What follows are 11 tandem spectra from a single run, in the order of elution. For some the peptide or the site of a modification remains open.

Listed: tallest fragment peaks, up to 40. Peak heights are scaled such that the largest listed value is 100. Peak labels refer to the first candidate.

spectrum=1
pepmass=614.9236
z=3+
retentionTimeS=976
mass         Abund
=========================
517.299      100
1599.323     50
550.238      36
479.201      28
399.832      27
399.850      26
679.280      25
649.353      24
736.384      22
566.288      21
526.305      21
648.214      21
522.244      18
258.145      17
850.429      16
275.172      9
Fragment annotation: 275.172: y2 +QK; 649.353: y6; 736.384: y7 +S; 850.429: y8 +N; 648.214: b7; 258.145: y2-NH3; 479.201: b6-H3PO4; 550.238: b7-H3PO4; 679.280: b8-H3PO4
Top candidate: HS[Phospho]AGSGAEESNSSSTVQK
Estimated confidence: 50%
Close rivals: HSAGS[Phospho]GAEESNSSSTVQK (confidence 40%)
Neutral mass: 1841.749 Da

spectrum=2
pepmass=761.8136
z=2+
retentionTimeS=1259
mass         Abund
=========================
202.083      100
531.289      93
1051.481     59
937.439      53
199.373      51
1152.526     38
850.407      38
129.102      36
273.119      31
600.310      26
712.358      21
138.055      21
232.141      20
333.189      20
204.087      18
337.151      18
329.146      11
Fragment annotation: 232.141: y2 +GR; 333.189: y3 +T; 531.289: y5 +PT; 202.083: b2 +SN; 273.119: b3 +A; 600.310: y6-H3PO4; 850.407: y8-H3PO4; 937.439: y9-H3PO4; 1051.481: y10-H3PO4; 1152.526: y11-H3PO4
Top candidate: SNATNSSYS[Phospho]PTTGR
Estimated confidence: 95%
Elemental formula: C57H92N19O28P | Theoretical neutral mass: 1521.6097 Da | Share of listed intensity explained: 73% | Neutral mass: 1521.613 Da | Residues the ladder does not order: S1-N2, T4-S9, P10-T11, G13-R14

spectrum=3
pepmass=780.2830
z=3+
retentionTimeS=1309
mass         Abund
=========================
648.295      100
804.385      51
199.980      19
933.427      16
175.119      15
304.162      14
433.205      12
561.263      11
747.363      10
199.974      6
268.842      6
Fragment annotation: 175.119: y1 +R; 304.162: y2 +E; 433.205: y3 +E; 561.263: y4 +Q; 648.295: y5 +S; 747.363: y6 +V; 804.385: y7 +G; 933.427: y8 +E
Top candidate: SGPC[Carbamidomethyl]SSSSDSDS[Phospho]GDEGVSQEER
Estimated confidence: 15%
Close rivals: SGPC[Carbamidomethyl]SSSSDS[Phospho]DSGDEGVSQEER (confidence 15%); SGPC[Carbamidomethyl]SSS[Phospho]SDSDSGDEGVSQEER (confidence 10%); SGPC[Carbamidomethyl]SSSS[Phospho]DSDSGDEGVSQEER (confidence 10%)
Neutral mass: 2337.827 Da

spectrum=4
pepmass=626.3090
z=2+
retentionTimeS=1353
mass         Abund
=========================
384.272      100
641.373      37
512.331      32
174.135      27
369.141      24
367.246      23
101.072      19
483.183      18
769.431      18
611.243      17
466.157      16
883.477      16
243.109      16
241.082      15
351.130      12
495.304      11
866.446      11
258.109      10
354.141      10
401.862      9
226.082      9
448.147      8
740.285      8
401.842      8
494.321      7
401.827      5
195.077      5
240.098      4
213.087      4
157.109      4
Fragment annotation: no ion series assigned
Top candidate: unknown
Neutral mass: 1250.603 Da

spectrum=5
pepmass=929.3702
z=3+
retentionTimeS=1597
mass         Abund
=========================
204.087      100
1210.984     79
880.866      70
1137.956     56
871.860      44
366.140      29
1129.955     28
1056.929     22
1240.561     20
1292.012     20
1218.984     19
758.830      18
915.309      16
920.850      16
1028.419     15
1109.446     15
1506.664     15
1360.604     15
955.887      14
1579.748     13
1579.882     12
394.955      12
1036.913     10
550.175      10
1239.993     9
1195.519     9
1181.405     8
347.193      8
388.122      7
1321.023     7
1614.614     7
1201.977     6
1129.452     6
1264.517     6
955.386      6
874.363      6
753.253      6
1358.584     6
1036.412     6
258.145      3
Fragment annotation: no ion series assigned
Top candidate: no reliable match
Neutral mass: 2785.089 Da

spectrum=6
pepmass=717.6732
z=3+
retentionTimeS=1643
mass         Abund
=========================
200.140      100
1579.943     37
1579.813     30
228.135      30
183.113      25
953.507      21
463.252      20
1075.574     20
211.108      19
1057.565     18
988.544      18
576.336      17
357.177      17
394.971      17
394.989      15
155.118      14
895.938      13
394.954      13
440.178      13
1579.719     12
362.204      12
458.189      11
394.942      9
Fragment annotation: 362.204: y3 +SQK; 463.252: y4 +T; 576.336: y5 +L; 228.135: b2 +NL; 357.177: b3 +E; 988.544: y9-H3PO4; 1075.574: y10-H3PO4; 211.108: b2-NH3; 200.140: a2
Top candidate: NLETSSAFQSSS[Phospho]QKLTSQK
Estimated confidence: 40%
Close rivals: NLETSSAFQSS[Phospho]SQKLTSQK (confidence 30%); NLETSSAFQS[Phospho]SSQKLTSQK (confidence 10%)
Neutral mass: 2149.998 Da

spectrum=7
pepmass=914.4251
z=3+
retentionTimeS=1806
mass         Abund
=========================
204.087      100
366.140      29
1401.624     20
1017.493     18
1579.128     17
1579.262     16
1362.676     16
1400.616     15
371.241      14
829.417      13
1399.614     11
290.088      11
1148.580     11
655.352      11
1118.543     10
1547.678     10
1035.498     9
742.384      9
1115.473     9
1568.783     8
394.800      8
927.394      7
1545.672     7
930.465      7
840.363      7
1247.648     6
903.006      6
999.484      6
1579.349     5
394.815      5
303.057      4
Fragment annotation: 371.241: y3 +PVR; 840.363: y8; 927.394: y9 +S; 1115.473: y11 +ST; 1035.498: b11; 1148.580: b12 +L; 1247.648: b13 +V; 1362.676: b14 +D; 930.465: y10-H3PO4; 1118.543: y12-H3PO4; 1017.493: b11-H2O
Top candidate: KVTGTEGSSSTLVDYTSTSSTGGS[Phospho]PVR
Estimated confidence: 80%
Close rivals: KVTGTEGSSSTLVDYTSTSST[Phospho]GGSPVR (confidence 10%)
Neutral mass: 2740.253 Da

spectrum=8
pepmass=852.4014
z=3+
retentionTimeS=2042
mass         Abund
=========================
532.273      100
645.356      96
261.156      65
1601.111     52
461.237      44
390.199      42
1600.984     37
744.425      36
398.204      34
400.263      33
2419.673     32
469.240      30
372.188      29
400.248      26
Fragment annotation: 261.156: y2 +NK; 390.199: y3 +E; 461.237: y4 +A; 532.273: y5 +A; 645.356: y6 +L; 744.425: y7 +V; 372.188: y3-H2O; 398.204: int(PATQ); 469.240: int(PATQA)
Top candidate: EAPATQASSTTQLT[Phospho]DTQVLAAENK
Estimated confidence: 45%
Close rivals: EAPATQAS[Phospho]STTQLTDTQVLAAENK (confidence 10%); EAPATQASSTTQLTDT[Phospho]QVLAAENK (confidence 10%); EAPATQASS[Phospho]TTQLTDTQVLAAENK (confidence 10%)
Neutral mass: 2554.182 Da

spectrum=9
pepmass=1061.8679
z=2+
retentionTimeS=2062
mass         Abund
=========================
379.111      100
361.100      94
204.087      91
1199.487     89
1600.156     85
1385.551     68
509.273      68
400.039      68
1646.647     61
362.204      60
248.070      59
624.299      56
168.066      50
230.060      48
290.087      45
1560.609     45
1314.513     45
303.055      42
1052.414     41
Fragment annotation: 362.204: y3 +SQK; 509.273: y4 +F; 624.299: y5 +D; 248.070: b2 +C[Carbamidomethyl]S; 379.111: b3 +M; 1052.414: y9-H3PO4; 1199.487: y10-H3PO4; 1314.513: y11-H3PO4; 1385.551: y12-H3PO4; 1646.647: y15-H3PO4; 230.060: b2-H2O; 361.100: b3-H2O
Top candidate: C[Carbamidomethyl]SMSSSADFS[Phospho]DEDDFSQK
Estimated confidence: 99%
Elemental formula: C81H120N21O40PS2 | Theoretical neutral mass: 2121.7180 Da | Share of listed intensity explained: 65% | Neutral mass: 2121.721 Da | Residues the ladder does not order: C1-S2, S4-D13, S16-K18

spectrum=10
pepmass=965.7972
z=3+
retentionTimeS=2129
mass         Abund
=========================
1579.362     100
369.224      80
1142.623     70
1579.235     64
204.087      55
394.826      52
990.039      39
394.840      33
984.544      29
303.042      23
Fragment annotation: 369.224: y3 +PPR; 984.544: y9; 1142.623: y11 +SA; 990.039: y20^2+
Top candidate: TVSS[Phospho]PPTS[Phospho]PRPGSAATVSASTSNIIPPR
Estimated confidence: 35%
Close rivals: TVS[Phospho]SPPTS[Phospho]PRPGSAATVSASTSNIIPPR (confidence 10%)
Neutral mass: 2894.370 Da

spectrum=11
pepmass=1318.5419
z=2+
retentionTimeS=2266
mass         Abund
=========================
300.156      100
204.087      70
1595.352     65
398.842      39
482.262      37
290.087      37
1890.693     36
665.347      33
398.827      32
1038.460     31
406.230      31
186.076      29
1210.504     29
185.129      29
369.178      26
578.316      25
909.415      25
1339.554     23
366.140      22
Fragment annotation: 406.230: y4; 578.316: y6 +TA; 665.347: y7 +S; 909.415: y9 +ED; 1038.460: y10 +E; 1210.504: y12 +GD; 1339.554: y13 +E; 185.129: b2 +AL; 300.156: b3 +D; 482.262: b5-H3PO4
Top candidate: ALDIS[Phospho]LSSGEEDEGDEEDSTAGTTK
Estimated confidence: 45%
Close rivals: ALDISLS[Phospho]SGEEDEGDEEDSTAGTTK (confidence 25%); ALDISLSS[Phospho]GEEDEGDEEDSTAGTTK (confidence 15%)
Neutral mass: 2635.069 Da

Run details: Organism(s): Homo sapiens. HA-RelA U2OS lysates; anti-HA magnetic bead IP, RapiGest elution, trypsin digestion, TiO2 phosphopeptide enrichment; nanoLC C18 80 min gradient on Q Exactive HF, DDA top 10. Sample details: strain: U2OS; material: cells; genotype: stable HA-RelA expression; treatment: etoposide; dose: 50 µM; time: 30 min; medium: DMEM with 10% FBS; extract: anti-HA RelA immunoprecipitation, TiO2 phosphopeptide enrichment. Proteolytic enzyme: trypsin. For these measurements the instrument was Q Exactive HF and fragmentation was done by HCD.